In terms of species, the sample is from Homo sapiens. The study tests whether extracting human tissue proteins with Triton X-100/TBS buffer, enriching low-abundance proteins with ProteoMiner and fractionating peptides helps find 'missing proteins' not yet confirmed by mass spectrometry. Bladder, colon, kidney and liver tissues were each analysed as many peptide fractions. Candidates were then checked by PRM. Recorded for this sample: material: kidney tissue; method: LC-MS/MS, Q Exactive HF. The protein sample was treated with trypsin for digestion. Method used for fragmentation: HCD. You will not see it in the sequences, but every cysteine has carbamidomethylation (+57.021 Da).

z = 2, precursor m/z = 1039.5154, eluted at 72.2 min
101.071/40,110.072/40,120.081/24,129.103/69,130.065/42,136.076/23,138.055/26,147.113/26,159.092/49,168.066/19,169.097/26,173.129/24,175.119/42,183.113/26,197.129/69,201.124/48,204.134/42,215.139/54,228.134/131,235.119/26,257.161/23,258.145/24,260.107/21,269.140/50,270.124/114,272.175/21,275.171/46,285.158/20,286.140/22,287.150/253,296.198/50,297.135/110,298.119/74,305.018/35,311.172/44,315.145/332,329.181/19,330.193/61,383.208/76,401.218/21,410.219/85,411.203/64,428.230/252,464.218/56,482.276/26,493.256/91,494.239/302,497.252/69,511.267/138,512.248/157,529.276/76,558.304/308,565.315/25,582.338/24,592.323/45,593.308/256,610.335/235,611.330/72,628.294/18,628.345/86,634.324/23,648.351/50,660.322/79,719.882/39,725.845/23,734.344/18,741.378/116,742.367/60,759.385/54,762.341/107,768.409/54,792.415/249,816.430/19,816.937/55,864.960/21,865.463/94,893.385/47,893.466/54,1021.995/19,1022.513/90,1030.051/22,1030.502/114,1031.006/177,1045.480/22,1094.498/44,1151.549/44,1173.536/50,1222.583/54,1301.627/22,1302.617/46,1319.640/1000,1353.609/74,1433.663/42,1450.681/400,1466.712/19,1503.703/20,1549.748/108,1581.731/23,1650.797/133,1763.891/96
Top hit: QWLTVMPAEETPHPWQK
Chance of being right: 0.99
Elemental formula: C96H140N24O26S | Precursor mass error: +3.4 ppm | Bonds covered: 13 of 16 | Protein: Pentatricopeptide repeat-containing protein 1, mitochondrial (PTCD1, O75127) | Species: Homo sapiens | Order taken from the database: Q1-W2, P12-H13, P14-W15
Peaks accounted for: a1 = 101.071 | imm. H = 110.072 | y1-H2O = 129.103 | y1 = 147.113 | imm. W = 159.092 | internal-PA = 169.097 | internal-TV-CO = 173.129 | internal-TV-H2O = 183.113 | internal-LT-H2O = 197.129 | internal-TV = 201.124 | internal-LT = 215.139 | internal-PH = 235.119 | y2-H2O = 257.161 | y2-NH3 = 258.145 | y2 = 275.171 | a2 = 287.150 | b2-H2O = 297.135 | b2-NH3 = 298.119 | b2 = 315.145 | internal-WLT-H2O = 383.208 | internal-WLT = 401.218 | b3-H2O = 410.219 | b3-NH3 = 411.203 | b3 = 428.230 | b4-H2O = 511.267 | b4-NH3 = 512.248 | b4 = 529.276 | y4 = 558.304 | b5-H2O = 610.335 | b5 = 628.345 | y11++ = 660.322 | y12++ = 725.845 | b6-H2O = 741.378 | b6-NH3 = 742.367 | b6 = 759.385 | y6 = 792.415 | y7 = 893.466 | y8 = 1022.513 | parent-H2O++ = 1030.502 | parent-NH3++ = 1031.006 | y9 = 1151.549 | y10 = 1222.583 | y11-H2O = 1301.627 | y11-NH3 = 1302.617 | y11 = 1319.640 | y12-NH3 = 1433.663 | y12 = 1450.681 | b13-NH3 = 1503.703 | y13 = 1549.748 | y14 = 1650.797 | y15 = 1763.891